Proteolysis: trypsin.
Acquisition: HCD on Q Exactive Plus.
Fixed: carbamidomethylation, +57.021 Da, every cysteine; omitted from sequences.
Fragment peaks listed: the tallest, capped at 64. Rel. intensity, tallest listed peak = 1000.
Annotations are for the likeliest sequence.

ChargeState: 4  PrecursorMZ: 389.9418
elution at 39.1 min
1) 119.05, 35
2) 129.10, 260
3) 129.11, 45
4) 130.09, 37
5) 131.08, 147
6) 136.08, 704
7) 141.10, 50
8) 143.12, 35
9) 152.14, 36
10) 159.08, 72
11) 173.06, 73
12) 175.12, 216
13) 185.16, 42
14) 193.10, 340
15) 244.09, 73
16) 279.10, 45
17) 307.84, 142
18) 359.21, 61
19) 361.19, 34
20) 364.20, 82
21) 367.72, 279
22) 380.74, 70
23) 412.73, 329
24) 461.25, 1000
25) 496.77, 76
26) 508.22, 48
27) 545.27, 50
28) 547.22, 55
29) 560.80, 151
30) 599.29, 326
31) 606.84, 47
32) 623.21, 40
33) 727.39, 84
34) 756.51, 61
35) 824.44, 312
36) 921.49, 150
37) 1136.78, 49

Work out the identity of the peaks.
175.12 -> y1 | 599.29 -> y5 | 727.39 -> y6 | 364.20 -> y6^2 | 824.44 -> y7 | 412.73 -> y7^2 | 921.49 -> y8 | 461.25 -> y8^2 | 307.84 -> y8^3 | 496.77 -> y9^2 | 560.80 -> y11^2 | 159.08 -> b2 | 547.22 -> b6-H2O | 131.08 -> a2 | 173.06 -> int DG | 244.09 -> int DGA | 279.10 -> int YD | 136.08 -> imm. Y

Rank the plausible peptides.
TGYDGAAPPKGETHR
P(correct): 99%

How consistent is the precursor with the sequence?
From the calculated m/z, 389.9418, an error of +0.1 ppm follows.